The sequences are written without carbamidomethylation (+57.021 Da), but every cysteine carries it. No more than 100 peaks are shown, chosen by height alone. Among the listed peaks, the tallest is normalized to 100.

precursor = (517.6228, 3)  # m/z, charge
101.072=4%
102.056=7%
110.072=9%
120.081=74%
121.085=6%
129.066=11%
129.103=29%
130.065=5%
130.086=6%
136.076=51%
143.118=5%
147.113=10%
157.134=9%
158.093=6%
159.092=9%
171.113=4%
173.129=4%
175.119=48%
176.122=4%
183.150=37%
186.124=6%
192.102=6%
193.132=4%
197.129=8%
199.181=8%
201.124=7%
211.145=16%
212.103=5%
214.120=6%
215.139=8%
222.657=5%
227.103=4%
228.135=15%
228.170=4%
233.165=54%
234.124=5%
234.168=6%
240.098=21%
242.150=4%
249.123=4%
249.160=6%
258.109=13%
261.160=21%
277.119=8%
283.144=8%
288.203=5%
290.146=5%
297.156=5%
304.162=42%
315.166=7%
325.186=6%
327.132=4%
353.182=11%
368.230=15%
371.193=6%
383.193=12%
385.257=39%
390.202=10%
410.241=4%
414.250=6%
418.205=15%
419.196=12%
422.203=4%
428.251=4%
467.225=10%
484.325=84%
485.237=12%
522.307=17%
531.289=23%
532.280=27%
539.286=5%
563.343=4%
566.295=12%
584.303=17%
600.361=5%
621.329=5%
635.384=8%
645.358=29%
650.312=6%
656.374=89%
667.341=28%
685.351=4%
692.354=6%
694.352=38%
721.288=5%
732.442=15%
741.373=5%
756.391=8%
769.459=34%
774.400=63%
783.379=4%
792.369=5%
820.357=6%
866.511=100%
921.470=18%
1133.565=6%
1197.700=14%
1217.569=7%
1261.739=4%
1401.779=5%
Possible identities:
1. EQINVTPLGDVPLR - about even
2. EQLNVTPLGDVPLR - about even
Fragment annotation (first sequence):
* 866.51 = y8
* 656.37 = y6
* 484.33 = y4
* 175.12 = y1
* 385.26 = y3
* 769.46 = y7
* 667.34 = b6-H2O
* 240.10 = b2-H2O
* 584.30 = b5
* 368.23 = y3-NH3
* 258.11 = b2
* 383.19 = PLGD internal
* 485.24 = b4
* 566.30 = b5-H2O
* 353.18 = b3-H2O
* 467.23 = b4-H2O
* 102.06 = a1
* 315.17 = NVT internal
* 158.09 = y1-NH3
* 371.19 = b3
* 297.16 = NVT-H2O internal
* 288.20 = y2
* 685.35 = b6
* 101.07 = Imm-Q
* 428.25 = INVT internal
* 193.13 = y3 2+
* 176.12 = y1 iso1

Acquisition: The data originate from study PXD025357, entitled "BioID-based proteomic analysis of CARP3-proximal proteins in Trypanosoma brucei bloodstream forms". Sample: Trypanosoma brucei. Sample details: material: cells; time: bloodstream form. The proteins had been digested by trypsin. The instrument in this experiment was Q Exactive. The peak lists were processed by MaxQuant, which moves fragments of known charge to their 1+ m/z.